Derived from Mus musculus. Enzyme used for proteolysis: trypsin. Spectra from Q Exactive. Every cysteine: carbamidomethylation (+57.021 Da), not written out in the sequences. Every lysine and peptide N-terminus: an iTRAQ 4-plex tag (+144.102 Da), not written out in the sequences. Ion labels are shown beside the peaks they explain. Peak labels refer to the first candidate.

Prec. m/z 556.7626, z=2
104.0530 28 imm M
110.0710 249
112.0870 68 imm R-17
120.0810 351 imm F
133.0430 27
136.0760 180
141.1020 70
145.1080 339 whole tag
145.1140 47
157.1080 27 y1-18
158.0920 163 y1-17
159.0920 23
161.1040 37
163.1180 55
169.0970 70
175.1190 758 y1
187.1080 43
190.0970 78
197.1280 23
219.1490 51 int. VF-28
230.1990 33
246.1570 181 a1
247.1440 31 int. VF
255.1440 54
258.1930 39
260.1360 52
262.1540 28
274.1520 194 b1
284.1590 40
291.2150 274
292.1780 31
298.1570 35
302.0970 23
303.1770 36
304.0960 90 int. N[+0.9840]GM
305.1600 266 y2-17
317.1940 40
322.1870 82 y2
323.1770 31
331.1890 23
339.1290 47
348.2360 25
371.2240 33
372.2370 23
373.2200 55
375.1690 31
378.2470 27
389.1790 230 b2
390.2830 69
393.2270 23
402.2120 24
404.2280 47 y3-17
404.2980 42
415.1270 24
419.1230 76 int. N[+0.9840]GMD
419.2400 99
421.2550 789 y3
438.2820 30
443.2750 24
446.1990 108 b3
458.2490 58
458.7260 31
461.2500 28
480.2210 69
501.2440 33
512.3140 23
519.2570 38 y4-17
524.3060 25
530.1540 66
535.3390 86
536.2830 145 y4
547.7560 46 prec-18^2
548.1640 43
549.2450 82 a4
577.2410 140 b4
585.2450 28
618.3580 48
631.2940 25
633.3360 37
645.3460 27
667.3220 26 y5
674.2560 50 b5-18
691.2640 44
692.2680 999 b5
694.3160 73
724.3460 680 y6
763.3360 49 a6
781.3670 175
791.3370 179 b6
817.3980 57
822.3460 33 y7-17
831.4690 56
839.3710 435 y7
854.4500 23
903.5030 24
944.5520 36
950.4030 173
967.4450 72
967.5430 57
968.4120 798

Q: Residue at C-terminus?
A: The residue is arginine (R).

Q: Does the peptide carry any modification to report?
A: Yes; deamidation on N2.

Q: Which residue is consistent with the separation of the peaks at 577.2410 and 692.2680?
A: The residue matching the gap of 115.0270 is aspartate (D), residue mass 115.0269.

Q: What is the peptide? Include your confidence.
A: EN[+0.9840]GMDVFR
Confidence: very strong, 99%
Next best: nothing close

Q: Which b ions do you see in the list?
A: b1, b2, b3, b4, b5 and b6.

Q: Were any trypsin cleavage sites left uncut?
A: Zero missed sites.

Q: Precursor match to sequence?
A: Compared with the calculated m/z (556.7618), the error amounts to +1.5 ppm.